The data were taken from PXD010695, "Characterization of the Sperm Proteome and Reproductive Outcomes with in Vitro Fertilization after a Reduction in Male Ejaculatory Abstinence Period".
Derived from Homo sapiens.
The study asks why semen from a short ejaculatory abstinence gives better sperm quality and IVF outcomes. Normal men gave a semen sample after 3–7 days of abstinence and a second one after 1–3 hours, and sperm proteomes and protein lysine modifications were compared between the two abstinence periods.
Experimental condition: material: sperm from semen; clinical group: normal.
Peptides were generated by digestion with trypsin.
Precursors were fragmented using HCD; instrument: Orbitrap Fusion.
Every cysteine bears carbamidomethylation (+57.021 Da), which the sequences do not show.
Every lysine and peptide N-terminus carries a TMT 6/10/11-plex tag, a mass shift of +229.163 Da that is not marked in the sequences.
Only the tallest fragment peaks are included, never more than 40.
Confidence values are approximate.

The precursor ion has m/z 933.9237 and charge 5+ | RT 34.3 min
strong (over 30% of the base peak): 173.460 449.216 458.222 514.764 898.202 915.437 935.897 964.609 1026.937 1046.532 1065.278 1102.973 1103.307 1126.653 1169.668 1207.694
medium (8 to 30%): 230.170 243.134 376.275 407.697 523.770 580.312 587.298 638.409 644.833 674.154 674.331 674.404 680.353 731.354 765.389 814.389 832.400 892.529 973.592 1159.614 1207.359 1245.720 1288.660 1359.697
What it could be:
- DGNASGTTLLEALDCILPPTRPTDKPLRLPLQDVYK 90%
Chemical formula: C199[13C]12H349N50[15N]3O62S; Intensity explained: 71%; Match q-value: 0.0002; Order not fixed by the main ion series: D1-A4, T8-L9, P18-D24, K25-D33, V34-Y35
Peak identities: 230.17: intact tag; 243.13: internal LE; 376.28: y(1)+; 587.30: b(4)+; 638.41: y(3)+; 674.33: b(5)+; 731.35: b(6)+; 814.39: b(7)-H2O+; 832.40: b(7)+; 898.20: y(19)+++; 915.44: b(8)-H2O+; 935.90: y(20)+++; 964.61: y(12)++; 973.59: y(21)+++; 1026.94: y(22)+++; 1046.53: b(9)+; 1065.28: y(23)+++; 1102.97: y(24)+++; 1103.31: y(24)+++ iso1; 1126.65: y(25)+++; 1159.61: b(10)+; 1169.67: y(26)+++; 1207.36: y(27)+++; 1207.69: y(27)+++ iso1; 1288.66: b(11)+; 1359.70: b(12)+